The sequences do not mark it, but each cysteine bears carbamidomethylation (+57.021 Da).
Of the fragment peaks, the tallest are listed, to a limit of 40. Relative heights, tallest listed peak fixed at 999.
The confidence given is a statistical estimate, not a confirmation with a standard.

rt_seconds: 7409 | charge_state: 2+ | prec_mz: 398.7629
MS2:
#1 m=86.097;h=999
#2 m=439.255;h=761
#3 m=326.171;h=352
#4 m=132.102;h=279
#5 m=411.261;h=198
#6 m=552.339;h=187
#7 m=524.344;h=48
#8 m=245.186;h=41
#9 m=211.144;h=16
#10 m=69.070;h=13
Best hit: PLDLLLL 99%
Modifications: none | Formula: C39H69N7O10 | Mass error: +0.8 ppm | Intensity explained: 100% | Cleavages seen: 5 of 6 | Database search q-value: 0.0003 | Protein match: Apple domain-containing protein (SMACR_04516, A0A8S8ZJA9) | Protein positions: 2-8 | Termini: one end was not made by the enzyme
What each peak is: 132.10 is y1, 245.19 is y2, 211.14 is b2, 326.17 is b3, 439.26 is b4, 552.34 is b5, 411.26 is a4, 524.34 is a5, 86.10 is L/I immonium

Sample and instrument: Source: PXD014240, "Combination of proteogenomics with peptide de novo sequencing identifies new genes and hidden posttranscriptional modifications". Sample organism: Sordaria macrospora. Sample details: strain: R19027 (wild type); genotype: wild type; genome: PRJNA391581; material: mycelium; time: 7 days; medium: BMM liquid medium; method: trypsin digestion, pH 8. The protease used was trypsin.